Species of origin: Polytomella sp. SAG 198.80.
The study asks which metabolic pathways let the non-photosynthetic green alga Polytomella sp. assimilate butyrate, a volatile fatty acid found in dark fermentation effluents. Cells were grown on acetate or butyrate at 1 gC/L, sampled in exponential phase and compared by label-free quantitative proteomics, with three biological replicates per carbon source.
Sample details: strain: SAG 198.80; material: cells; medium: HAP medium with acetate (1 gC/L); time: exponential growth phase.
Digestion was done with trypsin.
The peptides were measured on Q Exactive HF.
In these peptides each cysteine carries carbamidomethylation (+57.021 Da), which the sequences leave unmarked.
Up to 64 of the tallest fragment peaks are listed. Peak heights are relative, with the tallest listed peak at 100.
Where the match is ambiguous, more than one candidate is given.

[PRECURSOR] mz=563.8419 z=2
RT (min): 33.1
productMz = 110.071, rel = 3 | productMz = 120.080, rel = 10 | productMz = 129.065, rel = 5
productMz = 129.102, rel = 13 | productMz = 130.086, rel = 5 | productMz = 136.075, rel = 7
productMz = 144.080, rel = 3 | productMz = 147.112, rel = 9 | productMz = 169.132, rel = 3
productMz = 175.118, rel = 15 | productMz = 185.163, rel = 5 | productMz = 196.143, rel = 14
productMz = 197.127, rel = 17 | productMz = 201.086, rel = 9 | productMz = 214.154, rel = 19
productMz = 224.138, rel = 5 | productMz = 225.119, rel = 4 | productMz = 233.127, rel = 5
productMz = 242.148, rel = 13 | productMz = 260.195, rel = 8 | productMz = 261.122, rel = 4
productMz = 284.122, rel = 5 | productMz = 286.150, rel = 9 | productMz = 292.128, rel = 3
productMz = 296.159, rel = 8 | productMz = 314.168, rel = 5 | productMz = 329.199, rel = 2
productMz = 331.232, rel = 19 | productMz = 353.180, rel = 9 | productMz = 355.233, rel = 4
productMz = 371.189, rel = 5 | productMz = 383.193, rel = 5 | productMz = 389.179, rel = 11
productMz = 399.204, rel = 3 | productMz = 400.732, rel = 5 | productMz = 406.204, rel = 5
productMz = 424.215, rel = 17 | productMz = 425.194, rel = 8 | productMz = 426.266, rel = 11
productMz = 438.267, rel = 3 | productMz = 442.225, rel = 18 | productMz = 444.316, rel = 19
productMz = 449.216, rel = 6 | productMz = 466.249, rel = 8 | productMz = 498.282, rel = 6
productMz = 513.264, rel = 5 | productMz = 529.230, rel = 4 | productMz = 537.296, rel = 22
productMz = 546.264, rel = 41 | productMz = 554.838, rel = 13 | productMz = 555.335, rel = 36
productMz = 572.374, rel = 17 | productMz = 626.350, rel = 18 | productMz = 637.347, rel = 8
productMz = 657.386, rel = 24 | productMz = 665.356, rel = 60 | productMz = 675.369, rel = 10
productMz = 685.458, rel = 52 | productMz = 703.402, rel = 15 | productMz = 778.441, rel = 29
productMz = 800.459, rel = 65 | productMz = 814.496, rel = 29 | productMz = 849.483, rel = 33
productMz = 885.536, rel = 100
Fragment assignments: 147.11: y_1+ +K | 260.20: y_2+ +L | 331.23: y_3+ +A | 444.32: y_4+ +I | 572.37: y_5+ +Q | 685.46: y_6+ +L | 814.50: y_7+ +E | 885.54: y_8+ +A | 242.15: b_2+ +QI | 442.23: b_4+ +AE | 129.10: y_1-H2O+ | 130.09: y_1-NH3+ | 224.14: b_2-H2O+ | 225.12: b_2-NH3+ | 296.16: b_3-NH3+ | 424.22: b_4-H2O+ | 537.30: b_5-H2O+ | 665.36: b_6-H2O+ | 778.44: b_7-H2O+ | 849.48: b_8-H2O+ | 214.15: a_2+ | 554.84: precursor-H2O++ | 555.34: precursor-NH3++ | 201.09: internal AE | 314.17: internal IAE | 353.18: internal ELQ-H2O | 355.23: internal LQI | 371.19: internal ELQ | 426.27: internal LQIA
ID: QIAELQIALK
Reliability: 99%
Modifications: none; Chemical formula: C51H91N13O15; Mass error: -5.8 ppm; Bond coverage: 8 of 9; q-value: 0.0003; From protein: asparagine--tRNA ligase (PPAR00522_LOCUS4072, A0A7S0US18); Precursor neutral mass: 1125.669 Da